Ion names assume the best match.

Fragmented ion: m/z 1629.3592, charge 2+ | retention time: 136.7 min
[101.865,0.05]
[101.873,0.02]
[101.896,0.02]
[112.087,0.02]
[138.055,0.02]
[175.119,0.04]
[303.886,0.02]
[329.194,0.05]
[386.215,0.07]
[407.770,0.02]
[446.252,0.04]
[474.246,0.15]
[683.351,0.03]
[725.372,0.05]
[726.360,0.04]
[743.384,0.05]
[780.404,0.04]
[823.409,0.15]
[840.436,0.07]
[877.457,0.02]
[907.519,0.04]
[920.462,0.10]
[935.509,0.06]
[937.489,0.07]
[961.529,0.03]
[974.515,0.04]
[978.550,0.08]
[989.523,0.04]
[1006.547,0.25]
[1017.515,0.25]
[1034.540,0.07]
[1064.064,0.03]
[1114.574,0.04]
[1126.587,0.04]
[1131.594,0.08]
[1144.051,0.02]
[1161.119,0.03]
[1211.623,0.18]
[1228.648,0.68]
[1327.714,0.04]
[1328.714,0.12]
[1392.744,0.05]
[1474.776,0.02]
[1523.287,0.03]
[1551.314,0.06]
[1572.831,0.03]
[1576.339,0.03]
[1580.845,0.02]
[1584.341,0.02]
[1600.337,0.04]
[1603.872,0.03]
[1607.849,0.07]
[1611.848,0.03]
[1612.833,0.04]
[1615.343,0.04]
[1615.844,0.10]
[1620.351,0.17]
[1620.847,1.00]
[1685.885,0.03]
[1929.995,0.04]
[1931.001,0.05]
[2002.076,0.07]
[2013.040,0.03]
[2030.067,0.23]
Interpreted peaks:
- imm(R-NH3), 112.087
- y1, 175.119
- y3, 329.194
- y4, 386.215
- a4, 446.252
- b4, 474.246
- b7, 725.372
- y7-NH3, 726.360
- y7, 743.384
- y8-NH3, 823.409
- y8, 840.436
- a9, 907.519
- y9-NH3, 920.462
- b9, 935.509
- y9, 937.489
- a10, 978.550
- b10-NH3, 989.523
- b10, 1006.547
- y10-NH3, 1017.515
- y10, 1034.540
- b21^2, 1064.064
- y11-NH3, 1114.574
- y22^2, 1126.587
- y11, 1131.594
- b23^2, 1161.119
- y12-NH3, 1211.623
- y12, 1228.648
- y13, 1327.714
- b13, 1328.714
- y28^2, 1392.744
- y14, 1474.776
- y31^2, 1551.314
- b15, 1572.831
- b16-H2O, 1611.848
- b16-NH3, 1612.833
- prec-H2O^2, 1620.351
- prec-NH3^2, 1620.847
- y17, 1685.885
- y19, 1929.995
- b19, 1931.001
- a20, 2002.076
- b20-NH3, 2013.040
- b20, 2030.067
ID: RGPYPPGPLAPPQPFGPGFVPPPPPPPYGPGR (very strong)
Formula: C159H225N39O36
Mass error: +2.0 ppm
Share of listed intensity explained: 87%
Cleavages seen: 18 of 31
From protein: Submaxillary gland androgen-regulated protein 3B (SMR3B, P02814)
Observed mass: 3256.704 Da
Residues whose order the peaks leave open: G2-Y4, P5-G7, P8-L9, P11-Q13, P14-F15, G16-G18, P26-Y28, P30-G31

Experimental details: Sample origin: Homo sapiens. Sample details: material: stimulated saliva; extract: LysC and trypsin digest; method: nano-LC C18 reversed phase, Q Exactive HF, top12 DDA HCD. The peptide ions were fragmented by HCD.